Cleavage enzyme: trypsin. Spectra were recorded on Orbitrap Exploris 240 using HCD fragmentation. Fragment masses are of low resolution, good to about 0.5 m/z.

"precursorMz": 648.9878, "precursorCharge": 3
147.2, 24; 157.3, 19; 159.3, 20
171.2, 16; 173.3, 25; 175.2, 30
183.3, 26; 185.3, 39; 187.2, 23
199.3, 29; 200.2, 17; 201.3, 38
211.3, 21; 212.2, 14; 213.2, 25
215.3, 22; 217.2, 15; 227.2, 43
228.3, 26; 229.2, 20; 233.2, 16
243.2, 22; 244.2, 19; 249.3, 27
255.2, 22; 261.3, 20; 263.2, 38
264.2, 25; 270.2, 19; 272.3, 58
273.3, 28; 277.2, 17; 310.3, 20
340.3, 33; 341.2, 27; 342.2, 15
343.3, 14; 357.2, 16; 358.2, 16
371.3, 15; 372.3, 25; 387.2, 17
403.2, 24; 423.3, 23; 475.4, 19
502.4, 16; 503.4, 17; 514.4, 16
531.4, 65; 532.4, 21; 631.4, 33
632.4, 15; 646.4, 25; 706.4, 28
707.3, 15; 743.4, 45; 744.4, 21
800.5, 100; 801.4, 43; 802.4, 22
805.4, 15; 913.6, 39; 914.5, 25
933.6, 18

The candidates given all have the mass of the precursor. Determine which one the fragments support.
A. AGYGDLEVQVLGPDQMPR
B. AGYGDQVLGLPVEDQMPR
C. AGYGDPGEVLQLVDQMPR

A, i.e. AGYGDLEVQVLGPDQMPR. b and y ions matched to peaks: 12 for A, 5 for B and 5 for C.

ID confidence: 99%
Fragment assignments:
* 175.2 = y1
* 255.2 = y2-17
* 272.3 = y2
* 372.3 = y6(2+)
* 403.2 = y3
* 531.4 = y4
* 532.4 = y4 isotope
* 646.4 = y5
* 706.4 = b7
* 707.3 = b7 isotope
* 743.4 = y6
* 744.4 = y6 isotope
* 800.5 = y7
* 801.4 = y7 isotope
* 805.4 = b8
* 913.6 = y8
* 914.5 = y8 isotope
* 933.6 = b9